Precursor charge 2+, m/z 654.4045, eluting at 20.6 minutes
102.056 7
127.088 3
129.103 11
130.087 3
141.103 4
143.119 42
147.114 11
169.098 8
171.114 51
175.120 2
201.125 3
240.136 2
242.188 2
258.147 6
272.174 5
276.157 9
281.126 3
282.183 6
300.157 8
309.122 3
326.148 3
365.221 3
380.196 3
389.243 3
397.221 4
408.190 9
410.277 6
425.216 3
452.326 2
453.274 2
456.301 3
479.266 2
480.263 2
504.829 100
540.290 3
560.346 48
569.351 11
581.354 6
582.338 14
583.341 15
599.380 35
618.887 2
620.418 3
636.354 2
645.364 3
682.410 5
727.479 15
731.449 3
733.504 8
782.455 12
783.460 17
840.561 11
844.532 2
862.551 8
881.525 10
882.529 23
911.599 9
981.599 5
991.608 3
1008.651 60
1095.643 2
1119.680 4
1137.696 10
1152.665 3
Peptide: AVEPALKPLIEK, probability 99%
PTMs: none; Molecular formula: C61H106N14O17; Monoisotopic mass: 1306.7860 Da; Precursor error: +6.4 ppm; Matched intensity: 73%; Source protein: Uncharacterized protein (C3Y92_06070, A0A4P6HLM1); Neutral mass: 1306.794 Da
Peak labels:
102.056: imm. E
129.103: y1-H2O
130.087: y1-NH3
141.103: internal PA-CO
143.119: a2
147.114: y1
169.098: internal PA
171.114: b2
242.188: internal LK
258.147: y2-H2O
276.157: y2
282.183: internal PAL
300.157: b3
389.243: y3
410.277: internal PALK
452.326: internal LKPL
453.274: internal PLIE
456.301: y8^2
504.829: y9^2
560.346: y10-H2O^2
569.351: y10^2
581.354: b11^2
599.380: y5
618.887: y11^2
620.418: internal PALKPL
727.479: y6
840.561: y7
911.599: y8
1008.651: y9
1119.680: y10-H2O
1137.696: y10
Likely co-fragmented peptide: GPGNVVTVPVGPGR [z=2] - y1 175.120, b4 326.148, b5 425.216, y6 582.338, y8 782.455, y9 881.525

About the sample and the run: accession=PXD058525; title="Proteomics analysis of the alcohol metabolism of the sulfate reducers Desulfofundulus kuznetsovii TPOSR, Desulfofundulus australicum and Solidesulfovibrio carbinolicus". Experimental condition: material: cells; genotype: wild type; treatment: electron donor: ethanol; dose: 20 mM; medium: sulfate basal medium with cobalt and vitamin B12; time: mid-exponential phase. The digestion used trypsin. Which instrument and fragmentation? Orbitrap Exploris 480 and HCD.